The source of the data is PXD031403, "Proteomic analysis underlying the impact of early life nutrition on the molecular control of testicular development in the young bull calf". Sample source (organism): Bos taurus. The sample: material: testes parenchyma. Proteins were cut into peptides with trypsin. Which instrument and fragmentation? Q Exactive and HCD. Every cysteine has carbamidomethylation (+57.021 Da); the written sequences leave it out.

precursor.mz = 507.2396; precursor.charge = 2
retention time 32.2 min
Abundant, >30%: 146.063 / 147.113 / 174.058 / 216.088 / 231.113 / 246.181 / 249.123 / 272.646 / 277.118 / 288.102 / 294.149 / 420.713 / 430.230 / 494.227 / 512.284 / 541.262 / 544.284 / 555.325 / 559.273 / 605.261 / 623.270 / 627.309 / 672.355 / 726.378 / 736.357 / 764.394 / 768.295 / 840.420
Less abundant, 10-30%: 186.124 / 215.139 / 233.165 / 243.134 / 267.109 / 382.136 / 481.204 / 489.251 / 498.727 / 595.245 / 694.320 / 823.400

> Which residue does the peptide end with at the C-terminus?
K, that is, lysine.

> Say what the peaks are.
y1 = 147.11, y2 = 246.18, y4 = 512.28, y5 = 627.31, y6 = 726.38, y7 = 840.42, y7++ = 420.71, b1 = 174.06, b2 = 288.10, b6 = 768.30, y7-NH3 = 823.40, a1 = 146.06, precursor-NH3++ = 498.73, int DHE = 382.14, int VDHE = 481.20

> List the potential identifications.
(ac)-MNVDHEVK - 99%